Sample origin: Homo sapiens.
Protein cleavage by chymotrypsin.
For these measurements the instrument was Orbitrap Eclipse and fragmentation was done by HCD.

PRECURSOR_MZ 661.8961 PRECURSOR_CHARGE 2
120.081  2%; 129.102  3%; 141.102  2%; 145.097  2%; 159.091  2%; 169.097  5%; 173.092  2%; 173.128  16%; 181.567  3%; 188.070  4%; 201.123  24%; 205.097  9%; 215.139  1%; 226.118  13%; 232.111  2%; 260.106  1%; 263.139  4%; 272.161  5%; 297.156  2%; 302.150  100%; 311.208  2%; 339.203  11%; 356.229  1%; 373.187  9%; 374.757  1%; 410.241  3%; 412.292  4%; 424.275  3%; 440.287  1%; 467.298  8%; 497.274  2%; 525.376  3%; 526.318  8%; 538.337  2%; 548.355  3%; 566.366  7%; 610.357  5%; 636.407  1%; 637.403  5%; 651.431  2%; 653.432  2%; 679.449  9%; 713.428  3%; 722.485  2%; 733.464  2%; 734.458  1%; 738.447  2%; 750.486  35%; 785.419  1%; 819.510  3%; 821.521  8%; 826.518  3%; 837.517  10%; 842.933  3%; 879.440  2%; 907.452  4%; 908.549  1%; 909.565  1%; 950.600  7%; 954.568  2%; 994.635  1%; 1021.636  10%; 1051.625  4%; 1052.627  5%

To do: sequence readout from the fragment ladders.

Precursor (2+) at m/z 661.8961: neutral mass 1321.778 Da.

y ladder (C-terminus first), start = water + proton (19.018):
y1 205.097: +186.079 = W
y2 302.150: +97.053 = P
y3 373.187: +71.037 = A
y(n) 713.428: +340.241 = residues left unassigned
y(n) 826.518: +113.090 = L/I
y(n) 954.568: +128.050 = Q
y(n) 1051.625: +97.057 = P
Between the last y ion and the whole peptide (MH+): 271.16 = residues left unassigned

b series, read from the N-terminus, beginning at a proton (1.007):
b2 201.123: +200.116 = a mass that would fit L/I + S, or T + V
b3 272.161: +71.038 = A
b5 497.274: +225.113 = a mass that would fit P + Q
b6 610.357: +113.083 = L/I
b7 738.447: +128.090 = K
b8 837.517: +99.070 = V
b9 950.600: +113.083 = L/I
b10 1021.636: +71.036 = A
(MH+ - H2O) less the final b ion: 283.14 = a mass that would fit P + W

Combined: [200.116 Da]APQLKVLAPW. These steps give only the mass of each gap. Read L as L or I.

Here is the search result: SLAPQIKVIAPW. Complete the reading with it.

200.116: SL, 200.116 by calculation
Calculated mass 1321.776 Da; observed 1321.778 Da.

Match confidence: 0.99
Ion assignments:
302.15 y2
201.12 b2
173.13 a2
226.12 internal PQ
339.20 internal PQI
1021.64 b10
837.52 b8
373.19 y3
205.10 y1
679.45 internal PQIKVI
467.30 b9-17(2+)
526.32 y9(2+)
566.37 internal PQIKV
950.60 b9
272.16 b3
610.36 b6
1052.63 y9 iso1
169.10 internal AP
1051.63 y9
412.29 internal KVIA
826.52 y7
410.24 internal LAPQ
713.43 y6
819.51 b8-18
497.27 b5
141.10 internal AP-28
297.16 internal APQ
738.45 b7
954.57 y8
159.09 imm(W)